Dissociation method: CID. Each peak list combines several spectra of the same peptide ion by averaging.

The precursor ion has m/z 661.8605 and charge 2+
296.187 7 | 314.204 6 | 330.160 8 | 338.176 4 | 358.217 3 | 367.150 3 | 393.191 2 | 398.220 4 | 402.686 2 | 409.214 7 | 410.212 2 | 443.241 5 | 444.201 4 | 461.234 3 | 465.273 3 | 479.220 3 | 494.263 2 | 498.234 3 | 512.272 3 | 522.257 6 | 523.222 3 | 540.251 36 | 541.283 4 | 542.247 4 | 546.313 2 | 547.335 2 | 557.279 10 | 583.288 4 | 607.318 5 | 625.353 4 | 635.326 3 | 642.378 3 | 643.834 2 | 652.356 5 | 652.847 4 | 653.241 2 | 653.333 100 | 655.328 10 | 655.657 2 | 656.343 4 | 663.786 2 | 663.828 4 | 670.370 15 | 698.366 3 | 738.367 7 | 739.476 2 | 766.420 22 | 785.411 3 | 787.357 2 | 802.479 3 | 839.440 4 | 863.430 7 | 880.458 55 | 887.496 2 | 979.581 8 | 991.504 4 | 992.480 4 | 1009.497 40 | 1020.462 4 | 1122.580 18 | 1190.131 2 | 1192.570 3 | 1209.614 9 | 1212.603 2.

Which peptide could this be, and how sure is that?
LSLENILMAYR (confidence 99%)

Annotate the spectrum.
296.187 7 b3-H2O+ | 314.204 6 b3+ | 330.160 8 internal SLE | 338.176 4 y2+ | 358.217 3 none | 367.150 3 none | 393.191 2 none | 398.220 4 none | 402.686 2 none | 409.214 7 y3+ | 410.212 2 y3+ M+1 | 443.241 5 b4+ | 444.201 4 internal SLEN | 461.234 3 none | 465.273 3 none | 479.220 3 internal LMAY | 494.263 2 none | 498.234 3 none | 512.272 3 none | 522.257 6 none | 523.222 3 y4-NH3+ | 540.251 36 y4+ | 541.283 4 none | 542.247 4 none | 546.313 2 none | 547.335 2 none | 557.279 10 b5+ | 583.288 4 none | 607.318 5 none | 625.353 4 none | 635.326 3 none | 642.378 3 a6+ | 643.834 2 none | 652.356 5 b6-H2O+ | 652.847 4 p-H2O++ | 653.241 2 none | 653.333 100 y5+ | 655.328 10 none | 655.657 2 none | 656.343 4 none | 663.786 2 none | 663.828 4 none | 670.370 15 b6+ | 698.366 3 none | 738.367 7 none | 739.476 2 none | 766.420 22 y6+ | 785.411 3 none | 787.357 2 none | 802.479 3 none | 839.440 4 none | 863.430 7 y7-NH3+ | 880.458 55 y7+ | 887.496 2 none | 979.581 8 none | 991.504 4 y8-H2O+ | 992.480 4 y8-NH3+ | 1009.497 40 y8+ | 1020.462 4 none | 1122.580 18 y9+ | 1190.131 2 none | 1192.570 3 y10-NH3+ | 1209.614 9 y10+ | 1212.603 2 none.

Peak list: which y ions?
y2, y3, y4, y5, y6, y7, y8, y9 and y10.

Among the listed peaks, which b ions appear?
b3, b4, b5 and b6.